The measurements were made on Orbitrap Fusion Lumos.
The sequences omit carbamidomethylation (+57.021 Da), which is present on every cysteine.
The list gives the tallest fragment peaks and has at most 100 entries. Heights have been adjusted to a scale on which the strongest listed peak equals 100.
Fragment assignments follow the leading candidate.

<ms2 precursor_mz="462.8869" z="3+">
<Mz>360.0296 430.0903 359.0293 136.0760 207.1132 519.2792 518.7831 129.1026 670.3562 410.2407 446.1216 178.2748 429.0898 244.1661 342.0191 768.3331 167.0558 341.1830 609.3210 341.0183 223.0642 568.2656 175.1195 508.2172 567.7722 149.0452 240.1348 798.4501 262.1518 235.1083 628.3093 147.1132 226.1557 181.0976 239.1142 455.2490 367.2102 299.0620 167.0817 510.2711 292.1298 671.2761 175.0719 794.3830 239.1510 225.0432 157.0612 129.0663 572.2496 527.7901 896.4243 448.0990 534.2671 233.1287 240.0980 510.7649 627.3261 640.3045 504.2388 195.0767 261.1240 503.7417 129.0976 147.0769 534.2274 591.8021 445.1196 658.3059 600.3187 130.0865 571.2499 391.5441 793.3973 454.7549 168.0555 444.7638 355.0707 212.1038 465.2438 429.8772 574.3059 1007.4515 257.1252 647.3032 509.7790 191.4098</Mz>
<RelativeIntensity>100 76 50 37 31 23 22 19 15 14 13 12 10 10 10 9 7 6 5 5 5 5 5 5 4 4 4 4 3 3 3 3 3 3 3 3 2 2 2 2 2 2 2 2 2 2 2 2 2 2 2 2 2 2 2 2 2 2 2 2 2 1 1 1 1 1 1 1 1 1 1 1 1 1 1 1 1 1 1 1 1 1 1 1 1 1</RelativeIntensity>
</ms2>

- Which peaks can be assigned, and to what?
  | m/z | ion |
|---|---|
| 147.1132 | y1 +K |
| 244.1661 | y2 +P |
| 508.2172 | y4 +PS(+79.97) |
| 671.2761 | y5 +Y |
| 768.3331 | y6 +P |
| 896.4243 | y7 +K |
| 658.3059 | y10²⁺ +YQQ |
| 235.1083 | b2 +AY |
| 572.2496 | b9²⁺ |
| 129.1026 | y1-H2O |
| 130.0865 | y1-NH3 |
| 226.1557 | y2-H2O |
| 410.2407 | y4-H3PO4 |
| 670.3562 | y6-H3PO4 |
| 798.4501 | y7-H3PO4 |
| 1007.4515 | y8-NH3 |
| 503.7417 | y8-H2O²⁺ |
| 504.2388 | y8-NH3²⁺ |
| 527.7901 | y9-H3PO4²⁺ |
| 567.7722 | y9-H2O²⁺ |
| 568.2656 | y9-NH3²⁺ |
| 609.3210 | y10-H3PO4²⁺ |
| 207.1132 | a2 |
| 136.0760 | Y immonium |

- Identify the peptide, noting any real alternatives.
  AYQQKPYPS(+79.97)PK 99%